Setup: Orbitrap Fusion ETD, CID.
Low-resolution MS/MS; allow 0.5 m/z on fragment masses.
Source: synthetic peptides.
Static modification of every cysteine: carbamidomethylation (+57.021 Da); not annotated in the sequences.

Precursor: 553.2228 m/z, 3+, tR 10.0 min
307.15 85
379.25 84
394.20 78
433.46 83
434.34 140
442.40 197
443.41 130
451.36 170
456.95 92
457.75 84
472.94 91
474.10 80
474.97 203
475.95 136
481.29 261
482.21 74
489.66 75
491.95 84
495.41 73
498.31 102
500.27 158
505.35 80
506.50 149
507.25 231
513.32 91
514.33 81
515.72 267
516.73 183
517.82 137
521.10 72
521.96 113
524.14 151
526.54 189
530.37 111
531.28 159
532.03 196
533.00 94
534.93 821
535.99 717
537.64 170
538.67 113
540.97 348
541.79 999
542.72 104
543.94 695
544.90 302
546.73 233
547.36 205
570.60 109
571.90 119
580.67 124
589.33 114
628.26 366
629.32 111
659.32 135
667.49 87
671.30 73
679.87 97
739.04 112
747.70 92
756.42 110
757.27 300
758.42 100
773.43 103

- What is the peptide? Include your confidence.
  1. ERDEENQEM[+15.9949]SSCK (0.99)

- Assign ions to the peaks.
  y2 307.15 | y6(2+) 379.25 | y3 394.20 | b7(2+) 451.36 | y4 481.29 | y4+i 482.21 | y8(2+) 500.27 | b8(2+) 515.72 | b4 530.37 | b9(2+) 589.33 | y5 628.26 | b5 659.32 | y6 757.27 | y6+i 758.42 | b6 773.43

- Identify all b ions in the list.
  b4, b5, b6, b7, b8 and b9.

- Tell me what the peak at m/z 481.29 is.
  That's y4 at m/z 481.29, in other words the last 4 residues (SSCK), charge 1+.